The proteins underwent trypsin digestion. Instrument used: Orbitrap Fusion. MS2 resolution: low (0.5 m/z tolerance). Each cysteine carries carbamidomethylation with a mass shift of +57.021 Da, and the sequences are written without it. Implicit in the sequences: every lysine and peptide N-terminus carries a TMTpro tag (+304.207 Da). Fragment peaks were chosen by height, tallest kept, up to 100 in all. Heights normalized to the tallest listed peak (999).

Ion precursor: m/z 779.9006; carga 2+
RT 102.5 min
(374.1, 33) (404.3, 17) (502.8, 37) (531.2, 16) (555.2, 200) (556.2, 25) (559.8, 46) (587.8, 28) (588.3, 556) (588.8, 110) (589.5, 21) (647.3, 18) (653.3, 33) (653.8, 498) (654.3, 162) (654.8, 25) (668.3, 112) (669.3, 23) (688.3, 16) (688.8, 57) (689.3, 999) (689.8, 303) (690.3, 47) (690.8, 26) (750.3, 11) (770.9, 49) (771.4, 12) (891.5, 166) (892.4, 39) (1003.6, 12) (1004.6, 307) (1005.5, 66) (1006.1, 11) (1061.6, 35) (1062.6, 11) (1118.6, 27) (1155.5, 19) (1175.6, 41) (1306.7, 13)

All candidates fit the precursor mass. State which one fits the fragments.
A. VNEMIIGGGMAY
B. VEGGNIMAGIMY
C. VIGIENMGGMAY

A, which is VNEMIIGGGMAY.

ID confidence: confident
Interpreted peaks: y6 (555.2), y7 (668.3), b1 (404.3), b3 (647.3), b5 (891.5), b6 (1004.6), b7 (1061.6), b8 (1118.6), b9 (1175.6), b10 (1306.7), prec-H2O 2+ (770.9), y6 M+1 (556.2), y7 M+1 (669.3), b5 M+1 (892.4), b6 M+1 (1005.5), b7 M+1 (1062.6)